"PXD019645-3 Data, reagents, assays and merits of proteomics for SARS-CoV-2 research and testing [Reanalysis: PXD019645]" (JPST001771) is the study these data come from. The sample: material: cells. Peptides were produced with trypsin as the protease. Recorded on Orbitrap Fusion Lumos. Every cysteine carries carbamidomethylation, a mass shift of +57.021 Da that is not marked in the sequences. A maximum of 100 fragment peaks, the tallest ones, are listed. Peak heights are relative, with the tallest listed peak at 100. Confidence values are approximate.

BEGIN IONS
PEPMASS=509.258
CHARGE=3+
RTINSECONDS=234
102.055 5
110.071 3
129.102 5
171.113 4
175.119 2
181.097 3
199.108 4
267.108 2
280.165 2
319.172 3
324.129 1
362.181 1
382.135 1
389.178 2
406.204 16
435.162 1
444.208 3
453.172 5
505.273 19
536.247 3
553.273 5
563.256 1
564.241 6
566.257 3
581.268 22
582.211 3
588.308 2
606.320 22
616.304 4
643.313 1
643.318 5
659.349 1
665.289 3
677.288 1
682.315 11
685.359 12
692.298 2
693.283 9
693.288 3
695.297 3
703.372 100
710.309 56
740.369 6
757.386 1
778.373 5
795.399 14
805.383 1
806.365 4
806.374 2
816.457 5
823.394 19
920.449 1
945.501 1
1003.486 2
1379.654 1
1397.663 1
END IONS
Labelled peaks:
y1 175.119
y3 319.172
y4 406.204
y5 505.273
y6 606.320
y7 703.372
y8 816.457
y9 945.501
y13 1397.663
b4 444.208
b5 581.268
b6 710.309
b7 823.394
b8 920.449
y4-NH3 389.178
y6-H2O 588.308
y7-H2O 685.359
y13-H2O 1379.654
b5-H2O 563.256
b5-NH3 564.241
b6-H2O 692.298
b6-NH3 693.283
b7-H2O 805.383
b7-NH3 806.365
b9-H2O 1003.486
a5 553.273
a6 682.315
a7 795.399
internal PT-CO 171.113
internal PT-H2O 181.097
internal PT 199.108
internal HE 267.108
internal ADH 324.129
internal DHE 382.135
internal EADH 453.172
immonium E 102.055
immonium H 110.071
Suggested sequence: KEADHEIPTVSGSR
Confidence in the match: 0.99
Alternatives: none found
Modified residues: none; Elemental formula: C63H104N20O24; Monoisotopic mass: 1524.7532 Da; Backbone bonds with an ion: 10 of 13; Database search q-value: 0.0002; Neutral mass: 1524.752 Da; Order not fixed by the main ion series: E2-D4, G12-S13